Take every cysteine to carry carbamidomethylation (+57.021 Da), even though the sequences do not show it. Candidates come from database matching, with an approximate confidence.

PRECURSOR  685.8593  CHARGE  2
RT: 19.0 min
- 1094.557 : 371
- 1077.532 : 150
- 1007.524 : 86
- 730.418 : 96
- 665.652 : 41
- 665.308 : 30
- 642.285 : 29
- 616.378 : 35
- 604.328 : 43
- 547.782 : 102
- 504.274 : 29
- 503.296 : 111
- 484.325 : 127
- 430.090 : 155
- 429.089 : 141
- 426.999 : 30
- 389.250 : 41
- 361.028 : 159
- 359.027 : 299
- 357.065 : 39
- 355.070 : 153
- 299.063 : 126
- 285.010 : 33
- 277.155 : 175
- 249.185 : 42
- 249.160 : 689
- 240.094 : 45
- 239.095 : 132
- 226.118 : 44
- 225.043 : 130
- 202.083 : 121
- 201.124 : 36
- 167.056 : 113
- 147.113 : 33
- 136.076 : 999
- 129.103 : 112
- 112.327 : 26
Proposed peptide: YLSNYNLNNKK (confidence 99%)
Modified residues: none | Calculated mass: 1369.6990 Da | Precursor mass error: +3.7 ppm
Annotation: 129.103 -> y1-18, 136.076 -> Imm-Y, 147.113 -> y1, 201.124 -> internal LS, 202.083 -> internal SN, 249.160 -> a2, 277.155 -> b2, 389.250 -> y3, 503.296 -> y4, 504.274 -> y8^2, 547.782 -> y9^2, 604.328 -> y10^2, 616.378 -> y5, 730.418 -> y6, 1007.524 -> y8, 1077.532 -> y9-17, 1094.557 -> y9

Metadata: Enzyme: trypsin. Instrument = Q Exactive.